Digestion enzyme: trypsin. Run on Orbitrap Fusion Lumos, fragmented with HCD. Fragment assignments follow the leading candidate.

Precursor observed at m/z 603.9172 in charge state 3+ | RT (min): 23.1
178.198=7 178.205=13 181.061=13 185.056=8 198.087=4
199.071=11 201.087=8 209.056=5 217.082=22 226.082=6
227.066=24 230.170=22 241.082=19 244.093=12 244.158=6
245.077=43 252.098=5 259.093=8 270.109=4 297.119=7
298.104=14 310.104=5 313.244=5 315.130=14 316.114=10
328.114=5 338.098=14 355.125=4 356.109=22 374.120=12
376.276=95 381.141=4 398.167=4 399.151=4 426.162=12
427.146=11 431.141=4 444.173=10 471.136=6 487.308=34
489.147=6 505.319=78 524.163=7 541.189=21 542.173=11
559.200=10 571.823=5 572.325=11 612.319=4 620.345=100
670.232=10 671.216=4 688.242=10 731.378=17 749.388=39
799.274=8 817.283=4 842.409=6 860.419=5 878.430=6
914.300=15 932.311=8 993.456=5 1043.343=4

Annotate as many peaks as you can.
* 620.345 = y3
* 376.276 = y1
* 505.319 = y2
* 245.077 = internal ED
* 749.388 = y4
* 487.308 = y2-H2O
* 227.066 = b2-NH3
* 230.170 = tag ion
* 356.109 = internal EDE-H2O
* 217.082 = internal ED-CO
* 541.189 = b5-H2O
* 241.082 = internal EE-H2O
* 731.378 = y4-H2O
* 914.300 = b8-H2O
* 315.130 = b3
* 298.104 = b3-NH3
* 374.120 = internal EDE
* 426.162 = b4-H2O
* 244.093 = b2
* 542.173 = b5-NH3
* 427.146 = b4-NH3
* 316.114 = internal DAE
* 670.232 = b6-H2O
* 559.200 = b5
* 444.173 = b4
* 688.242 = b6
* 799.274 = b7-H2O
* 201.087 = internal AE
* 932.311 = b8
* 259.093 = internal EE
* 297.119 = b3-H2O
* 244.158 = y2-H2O 2+
* 226.082 = b2-H2O
* 489.147 = internal DEED
* 878.430 = y5
* 860.419 = y5-H2O
* 993.456 = y6
* 671.216 = b6-NH3
* 817.283 = b7
* 1043.343 = b9-H2O
* 431.141 = internal DAED

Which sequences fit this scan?
QDAEDEEDEEDEK(tmt)
Estimated confidence: near certain, 99%

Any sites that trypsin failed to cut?
None.